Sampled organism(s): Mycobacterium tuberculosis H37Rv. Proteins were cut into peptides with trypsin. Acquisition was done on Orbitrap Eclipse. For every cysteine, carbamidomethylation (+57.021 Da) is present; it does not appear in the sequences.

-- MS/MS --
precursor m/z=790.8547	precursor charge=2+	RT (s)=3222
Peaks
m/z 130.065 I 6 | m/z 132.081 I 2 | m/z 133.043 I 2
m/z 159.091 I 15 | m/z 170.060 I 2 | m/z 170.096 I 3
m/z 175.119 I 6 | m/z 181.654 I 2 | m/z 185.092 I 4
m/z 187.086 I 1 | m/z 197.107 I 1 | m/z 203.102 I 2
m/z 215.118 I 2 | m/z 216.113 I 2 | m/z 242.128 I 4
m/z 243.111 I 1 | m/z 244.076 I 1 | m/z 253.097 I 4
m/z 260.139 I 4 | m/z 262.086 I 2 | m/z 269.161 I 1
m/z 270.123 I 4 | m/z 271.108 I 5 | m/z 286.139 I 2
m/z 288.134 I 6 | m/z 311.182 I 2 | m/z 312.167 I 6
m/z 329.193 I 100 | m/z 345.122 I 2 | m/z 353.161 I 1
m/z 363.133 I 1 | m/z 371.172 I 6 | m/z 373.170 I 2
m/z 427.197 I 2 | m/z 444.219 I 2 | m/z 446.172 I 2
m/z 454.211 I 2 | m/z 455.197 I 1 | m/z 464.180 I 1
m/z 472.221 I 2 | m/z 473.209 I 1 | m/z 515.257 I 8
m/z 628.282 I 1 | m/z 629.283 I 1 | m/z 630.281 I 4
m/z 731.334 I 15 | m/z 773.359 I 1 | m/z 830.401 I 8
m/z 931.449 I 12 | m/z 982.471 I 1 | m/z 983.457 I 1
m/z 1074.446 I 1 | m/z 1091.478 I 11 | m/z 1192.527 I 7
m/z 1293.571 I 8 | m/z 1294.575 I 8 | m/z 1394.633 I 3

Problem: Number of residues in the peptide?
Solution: 14 residues.

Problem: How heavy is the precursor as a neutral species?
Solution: M = (m/z − 1.00728) × 2 = 1579.695 Da.

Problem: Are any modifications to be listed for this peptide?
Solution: No modifications to list.

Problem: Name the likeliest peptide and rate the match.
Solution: WTTTCTVTDADPGR [very strong]

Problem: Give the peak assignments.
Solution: 175.12 [y1]; 329.19 [y3]; 444.22 [y4]; 515.26 [y5]; 630.28 [y6]; 731.33 [y7]; 830.40 [y8]; 931.45 [y9]; 1091.48 [y10]; 1192.53 [y11]; 1293.57 [y12]; 1394.63 [y13]; 288.13 [b2]; 311.18 [y3-H2O]; 312.17 [y3-NH3]; 427.20 [y4-NH3]; 1074.45 [y10-NH3]; 270.12 [b2-H2O]; 371.17 [b3-H2O]; 472.22 [b4-H2O]; 260.14 [a2]; 185.09 [int(TT-H2O)]; 203.10 [int(TT)]; 244.08 [int(TC-H2O)]; 262.09 [int(TC)]; 345.12 [int(TTC-H2O)]; 363.13 [int(TTC)]; 464.18 [int(TTTC)]; 133.04 [immonium C(cam)]; 159.09 [immonium W]; 1294.58 [y12 isotope]

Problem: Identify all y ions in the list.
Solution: y1, y3, y4, y5, y6, y7, y8, y9, y10, y11, y12 and y13.

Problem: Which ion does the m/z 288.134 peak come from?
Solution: The peak at m/z 288.134 is b2: the first 2 residues (WT), charge 1+.

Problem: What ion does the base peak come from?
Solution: The peak at m/z 329.193 is assigned to y3, which represents the last 3 residues (PGR), charge 1+.

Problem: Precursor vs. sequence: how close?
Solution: The calculated value is m/z 790.8541, and the resulting error is +0.7 ppm.